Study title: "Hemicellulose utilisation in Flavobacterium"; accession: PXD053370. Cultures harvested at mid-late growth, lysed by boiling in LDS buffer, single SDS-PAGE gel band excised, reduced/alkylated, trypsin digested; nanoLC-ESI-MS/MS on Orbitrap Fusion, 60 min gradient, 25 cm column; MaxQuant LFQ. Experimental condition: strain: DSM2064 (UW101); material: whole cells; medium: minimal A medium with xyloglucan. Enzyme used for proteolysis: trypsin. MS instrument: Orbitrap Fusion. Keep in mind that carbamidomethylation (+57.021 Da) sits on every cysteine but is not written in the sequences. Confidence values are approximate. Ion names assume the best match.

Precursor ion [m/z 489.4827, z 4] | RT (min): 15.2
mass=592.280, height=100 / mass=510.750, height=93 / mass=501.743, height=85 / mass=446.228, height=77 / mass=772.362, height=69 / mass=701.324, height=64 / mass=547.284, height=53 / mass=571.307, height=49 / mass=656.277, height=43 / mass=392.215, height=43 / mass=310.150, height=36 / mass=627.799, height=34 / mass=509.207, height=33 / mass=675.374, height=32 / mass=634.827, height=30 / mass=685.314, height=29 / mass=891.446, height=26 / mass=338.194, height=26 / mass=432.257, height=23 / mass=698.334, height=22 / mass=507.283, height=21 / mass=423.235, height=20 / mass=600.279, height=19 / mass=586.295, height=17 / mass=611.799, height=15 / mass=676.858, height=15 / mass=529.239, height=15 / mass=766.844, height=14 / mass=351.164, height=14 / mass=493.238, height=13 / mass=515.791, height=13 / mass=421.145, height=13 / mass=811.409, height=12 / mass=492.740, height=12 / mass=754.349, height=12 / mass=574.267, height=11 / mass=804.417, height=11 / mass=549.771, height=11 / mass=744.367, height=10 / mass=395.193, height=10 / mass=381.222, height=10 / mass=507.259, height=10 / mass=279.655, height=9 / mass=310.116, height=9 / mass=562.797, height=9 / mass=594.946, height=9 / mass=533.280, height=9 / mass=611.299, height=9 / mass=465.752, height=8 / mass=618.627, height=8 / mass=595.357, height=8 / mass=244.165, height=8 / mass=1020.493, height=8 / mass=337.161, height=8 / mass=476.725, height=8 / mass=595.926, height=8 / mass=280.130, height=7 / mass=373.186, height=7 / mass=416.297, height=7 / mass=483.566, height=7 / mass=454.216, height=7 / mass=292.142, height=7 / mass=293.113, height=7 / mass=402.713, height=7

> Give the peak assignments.
432.257 → y3
547.284 → y4
675.374 → y5
338.194 → y5(2+)
804.417 → y6
402.713 → y6(2+)
891.446 → y7
446.228 → y7(2+)
1020.493 → y8
510.750 → y8(2+)
592.280 → y9(2+)
395.193 → y9(3+)
627.799 → y10(2+)
685.314 → y11(2+)
766.844 → y12(2+)
594.946 → y14(3+)
618.627 → y15(3+)
310.150 → b3
423.235 → b4
586.295 → b5
701.324 → b6
351.164 → b6(2+)
772.362 → b7
501.743 → y8-H2O(2+)
292.142 → b3-H2O
754.349 → b7-H2O
744.367 → a7
293.113 → internal YE
529.239 → internal HLYD

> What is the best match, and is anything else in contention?
TAHLYDAYESEKDKER
Confidence: high, 99%